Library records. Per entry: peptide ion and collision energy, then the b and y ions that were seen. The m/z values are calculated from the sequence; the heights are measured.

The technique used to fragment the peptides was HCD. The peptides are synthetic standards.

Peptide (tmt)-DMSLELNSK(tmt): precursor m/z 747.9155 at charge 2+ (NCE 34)
345.197 999 b1
376.276 400 y1
463.308 450 y2
476.238 420 b2
563.270 450 b3
577.351 490 y3
676.354 320 b4
690.435 539 y4
805.396 629 b5
819.477 290 y5
918.480 250 b6
932.561 140 y6
1019.593 210 y7
1032.523 180 b7
1119.555 80 b8
1150.634 210 y8

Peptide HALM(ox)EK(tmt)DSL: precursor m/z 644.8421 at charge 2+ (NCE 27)
110.071 330 imm. H
209.103 999 b2
322.187 200 b3
469.223 120 b4
478.265 140 b6^2
535.779 589 b7^2
576.313 120 y8^2
579.295 200 b8^2
820.461 180 y5
967.497 220 y6
1080.581 430 y7
1151.618 160 y8

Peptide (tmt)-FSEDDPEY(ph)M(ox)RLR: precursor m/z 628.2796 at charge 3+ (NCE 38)
175.119 180 y1
222.656 40 y3^2
288.203 80 y2
296.173 20 y4^2
377.239 140 b1
417.688 60 y5^2
444.304 20 y3
464.271 90 b2
482.210 20 y6^2
530.736 609 y7^2
588.249 20 y8^2
593.313 120 b3
708.340 290 b4
823.367 999 b5
834.369 20 y5
963.412 20 y6
1049.463 30 b7

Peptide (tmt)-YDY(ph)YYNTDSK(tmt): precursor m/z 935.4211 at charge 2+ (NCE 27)
376.276 140 y1
393.234 180 b1
463.308 999 y2
508.260 450 b2
578.335 90 y3
679.382 110 y4
751.290 50 b3
793.425 140 y5
914.353 130 b4
956.489 80 y6
1077.417 80 b5
1119.552 80 y7
1191.460 60 b6
1362.582 160 y8
1407.534 390 b8
1477.609 90 y9

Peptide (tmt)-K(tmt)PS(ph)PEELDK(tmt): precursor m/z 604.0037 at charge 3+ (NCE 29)
294.218 919 b1^2
376.276 460 y1
426.243 719 b3^2
480.266 100 y6^2
491.303 170 y2
539.291 190 b5^2
587.428 320 b1
612.292 120 y8^2
660.354 70 b7^2
717.868 130 b8^2
733.429 180 y4
862.472 30 y5
959.525 999 y6
1223.576 70 y8

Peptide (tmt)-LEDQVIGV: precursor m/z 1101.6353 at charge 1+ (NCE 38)
343.254 220 b1
472.297 200 b2
587.324 999 b3
715.382 729 b4
814.451 240 b5
927.535 50 b6
984.556 20 b7